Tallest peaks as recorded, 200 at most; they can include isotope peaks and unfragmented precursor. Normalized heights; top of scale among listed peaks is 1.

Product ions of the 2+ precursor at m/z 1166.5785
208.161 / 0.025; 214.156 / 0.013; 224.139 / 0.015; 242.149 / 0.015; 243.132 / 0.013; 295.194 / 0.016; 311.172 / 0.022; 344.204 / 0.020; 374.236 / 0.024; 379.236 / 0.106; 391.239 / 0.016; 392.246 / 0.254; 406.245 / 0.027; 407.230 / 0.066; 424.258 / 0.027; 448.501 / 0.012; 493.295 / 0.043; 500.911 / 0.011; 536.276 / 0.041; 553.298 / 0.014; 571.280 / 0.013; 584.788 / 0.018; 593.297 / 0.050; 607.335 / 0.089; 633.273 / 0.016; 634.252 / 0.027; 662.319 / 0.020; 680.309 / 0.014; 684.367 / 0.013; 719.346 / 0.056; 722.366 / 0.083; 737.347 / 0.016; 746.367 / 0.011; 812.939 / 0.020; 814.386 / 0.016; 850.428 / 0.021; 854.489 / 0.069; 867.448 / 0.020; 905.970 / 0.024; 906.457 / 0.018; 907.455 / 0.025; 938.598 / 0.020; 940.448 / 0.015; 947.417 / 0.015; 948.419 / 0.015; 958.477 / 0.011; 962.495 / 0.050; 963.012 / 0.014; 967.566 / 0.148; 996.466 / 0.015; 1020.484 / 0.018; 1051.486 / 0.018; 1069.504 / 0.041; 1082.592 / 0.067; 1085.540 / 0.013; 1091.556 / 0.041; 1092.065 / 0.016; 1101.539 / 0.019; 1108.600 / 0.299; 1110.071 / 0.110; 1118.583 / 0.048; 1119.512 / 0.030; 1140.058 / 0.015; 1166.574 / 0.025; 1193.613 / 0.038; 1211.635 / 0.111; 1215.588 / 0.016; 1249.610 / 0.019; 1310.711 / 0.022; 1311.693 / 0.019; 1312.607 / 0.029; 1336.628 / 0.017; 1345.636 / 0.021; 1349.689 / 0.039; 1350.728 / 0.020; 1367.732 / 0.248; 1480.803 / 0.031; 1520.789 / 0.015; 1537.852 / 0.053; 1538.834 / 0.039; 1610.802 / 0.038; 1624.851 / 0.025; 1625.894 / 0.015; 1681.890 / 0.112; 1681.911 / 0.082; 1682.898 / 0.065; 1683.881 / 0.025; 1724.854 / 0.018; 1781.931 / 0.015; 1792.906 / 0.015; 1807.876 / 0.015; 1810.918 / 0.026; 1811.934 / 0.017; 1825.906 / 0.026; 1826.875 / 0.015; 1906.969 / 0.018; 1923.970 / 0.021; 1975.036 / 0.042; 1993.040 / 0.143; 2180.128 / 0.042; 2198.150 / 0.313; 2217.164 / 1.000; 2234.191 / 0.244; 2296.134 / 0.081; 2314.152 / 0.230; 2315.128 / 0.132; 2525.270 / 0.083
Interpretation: QLS(+79.97)LEGSGLGVEDLK(+4.03)DNTPSGK(+4.03)
Match probability: 0.99
PTMs: phosphorylation on S3, a SILAC label on K15 and a SILAC label on K22
Chemical formula: C94H151[2H]8N26O40P
Precursor mass error: -1.0 ppm
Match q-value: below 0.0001
From protein: Synergin gamma (SYNRG, Q9UMZ2)
Protein positions: 750-771
Neutral mass: 2331.142 Da
Fragment ions:
y4: 392.246
y13: 1367.732
y9: 967.566
y20-H3PO4: 1993.040
y17: 1681.890
y11: 1211.635
y6: 607.335
y7: 722.366
y8: 854.489
y10: 1082.592
y17 isotope: 1682.898
y15: 1537.852
y19++: 962.495
y5: 493.295
b15: 1610.802
y11-H2O: 1193.613
y14: 1480.803
b5-NH3: 634.252
b4-H3PO4: 424.258
y18: 1810.918
y16: 1624.851
y2: 208.161
y4-H2O: 374.236
y18++: 905.970
y12: 1310.711
b3-H3PO4: 311.172
y16++: 812.939
y13-NH3: 1350.728
b9-H3PO4: 867.448
y19-NH3: 1906.969
y18 isotope: 1811.934
y3: 295.194
b5-H2O: 633.273
y15-NH3: 1520.789
b9-NH3: 948.419
y18-H2O: 1792.906
b9-H2O: 947.417
b2-H2O: 224.139
b2: 242.149
b5-H3PO4: 553.298
a2: 214.156
y13++: 684.367

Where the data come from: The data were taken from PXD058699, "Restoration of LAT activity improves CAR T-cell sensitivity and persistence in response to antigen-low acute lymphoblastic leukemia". Sample from Homo sapiens. Enzymatic digestion was performed using trypsin. The measurements were made on Q Exactive HF-X. Fragment peaks have been charge-reduced to 1+ wherever their charge could be determined.